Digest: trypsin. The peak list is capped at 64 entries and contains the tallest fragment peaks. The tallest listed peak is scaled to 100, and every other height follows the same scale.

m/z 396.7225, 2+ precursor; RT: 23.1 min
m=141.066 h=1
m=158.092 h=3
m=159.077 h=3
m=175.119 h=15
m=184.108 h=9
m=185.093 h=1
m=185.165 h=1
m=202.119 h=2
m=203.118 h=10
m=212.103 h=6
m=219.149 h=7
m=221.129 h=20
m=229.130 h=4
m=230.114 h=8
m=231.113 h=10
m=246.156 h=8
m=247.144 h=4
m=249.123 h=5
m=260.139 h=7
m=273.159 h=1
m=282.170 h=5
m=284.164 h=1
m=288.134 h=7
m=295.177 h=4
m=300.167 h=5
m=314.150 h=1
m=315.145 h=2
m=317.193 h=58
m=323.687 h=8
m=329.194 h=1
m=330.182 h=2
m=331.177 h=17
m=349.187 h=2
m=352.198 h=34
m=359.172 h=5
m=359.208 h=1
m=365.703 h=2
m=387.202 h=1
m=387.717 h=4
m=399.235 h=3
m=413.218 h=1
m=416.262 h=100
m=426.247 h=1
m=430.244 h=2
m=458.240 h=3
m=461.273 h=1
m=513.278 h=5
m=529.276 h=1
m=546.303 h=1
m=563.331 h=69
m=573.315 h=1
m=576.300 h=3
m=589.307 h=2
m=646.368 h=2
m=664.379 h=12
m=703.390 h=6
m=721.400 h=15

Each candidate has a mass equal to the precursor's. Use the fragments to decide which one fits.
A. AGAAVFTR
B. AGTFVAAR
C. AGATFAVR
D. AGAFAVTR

Result: B, AGTFVAAR.

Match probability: 99%
Peaks accounted for: 416.262 [y4], 563.331 [y5], 317.193 [y3], 352.198 [y7-H2O(2+)], 221.129 [internal-TF-CO], 721.400 [y7], 175.119 [y1], 664.379 [y6], 231.113 [internal-TF-H2O], 230.114 [b3], 323.687 [y6-H2O(2+)], 246.156 [y2], 219.149 [internal-FV-CO], 212.103 [b3-H2O], 703.390 [y7-H2O], 282.170 [y5(2+)], 249.123 [internal-TF], 300.167 [y3-NH3], 359.172 [b4-H2O], 387.717 [parent-H2O(2+)], 229.130 [y2-NH3], 247.144 [internal-FV], 159.077 [internal-GT], 399.235 [y4-NH3], 158.092 [y1-NH3], 458.240 [b5-H2O], 646.368 [y6-H2O], 202.119 [a3], 546.303 [y5-NH3], 529.276 [b6-H2O], 141.066 [internal-GT-H2O]